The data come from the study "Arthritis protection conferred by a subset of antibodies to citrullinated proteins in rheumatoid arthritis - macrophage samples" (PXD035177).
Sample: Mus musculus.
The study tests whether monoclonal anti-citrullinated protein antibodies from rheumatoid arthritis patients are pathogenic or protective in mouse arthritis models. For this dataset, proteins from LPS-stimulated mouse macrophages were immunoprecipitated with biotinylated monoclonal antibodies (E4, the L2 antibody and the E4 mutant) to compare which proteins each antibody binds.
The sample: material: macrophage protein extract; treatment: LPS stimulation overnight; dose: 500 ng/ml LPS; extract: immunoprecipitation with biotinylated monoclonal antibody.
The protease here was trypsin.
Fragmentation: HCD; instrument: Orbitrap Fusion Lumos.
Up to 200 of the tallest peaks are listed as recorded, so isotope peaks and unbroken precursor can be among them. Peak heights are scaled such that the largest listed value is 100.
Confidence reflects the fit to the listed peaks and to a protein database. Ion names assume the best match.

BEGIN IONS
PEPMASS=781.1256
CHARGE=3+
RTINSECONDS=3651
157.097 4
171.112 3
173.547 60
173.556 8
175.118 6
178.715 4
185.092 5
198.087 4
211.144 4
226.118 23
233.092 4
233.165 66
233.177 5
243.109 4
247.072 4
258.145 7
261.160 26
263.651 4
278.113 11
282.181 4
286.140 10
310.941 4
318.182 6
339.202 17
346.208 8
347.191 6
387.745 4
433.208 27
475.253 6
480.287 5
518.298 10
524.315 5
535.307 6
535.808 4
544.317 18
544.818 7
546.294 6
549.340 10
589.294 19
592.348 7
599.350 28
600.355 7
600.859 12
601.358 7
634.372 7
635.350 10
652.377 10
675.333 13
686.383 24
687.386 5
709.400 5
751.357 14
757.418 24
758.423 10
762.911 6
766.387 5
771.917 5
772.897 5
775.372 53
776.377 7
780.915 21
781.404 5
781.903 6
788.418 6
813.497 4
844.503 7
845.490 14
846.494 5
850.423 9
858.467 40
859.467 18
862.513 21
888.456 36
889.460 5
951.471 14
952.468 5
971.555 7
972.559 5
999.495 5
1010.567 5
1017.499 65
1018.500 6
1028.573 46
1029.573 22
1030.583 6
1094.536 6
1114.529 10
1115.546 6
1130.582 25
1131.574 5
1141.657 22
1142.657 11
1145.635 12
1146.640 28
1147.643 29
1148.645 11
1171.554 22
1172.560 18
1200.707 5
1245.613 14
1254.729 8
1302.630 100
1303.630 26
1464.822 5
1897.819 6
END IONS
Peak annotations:
mz,ion
346.208,y4
599.350,y7 +PGV
686.383,y8 +S
757.418,y9 +A
858.467,y10 +T
971.555,y11 +L
1028.573,y12 +G
1141.657,y13 +L
1254.729,y14 +I
845.490,y18^2
243.109,b2 +QN
652.377,b6
862.513,b8 +PL
480.287,b9^2 +P
544.317,b10^2 +Q
1200.707,b11 +I
600.859,b11^2
1010.567,y12-H2O
226.118,b4-NH3^2
634.372,b6-H2O
635.350,b6-NH3
318.182,b6-NH3^2
844.503,b8-H2O
535.307,b10-H2O^2
592.348,b11-NH3^2
282.181,internal PAI
339.202,internal LPQ
549.340,internal PLPQI
535.808,b10-H2O^2 iso1
544.818,b10^2 iso1
600.355,y7 iso1
601.358,b11^2 iso1
687.386,y8 iso1
758.423,y9 iso1
859.467,y10 iso1
972.559,y11 iso1
1029.573,y12 iso1
1030.583,y12 iso2
1142.657,y13 iso1
Peptide: QNKPAIPLPQILGLTASPGVGAAK
How sure: firm, 99%
Could also be: none close
Mods: none | Precursor error: +0.9 ppm | Explained intensity: 34% | Backbone bonds with an ion: 13 of 23 | Species: Mus musculus | Residues the ladder does not order: Q1-N2, K3-I6, P7-L8, P18-V20, G21-K24
Looks chimeric with: FLGDIEIWNQAEK, 2+, precursor 781.89. Ions: b2 261.160, y3 347.191, b4 433.208, y4 475.253, b5 546.294, y5 589.294, b6 675.333, y6 775.372, b7 788.418, y7 888.456, y8 1017.499, y9 1130.582, y10 1245.613, y11 1302.630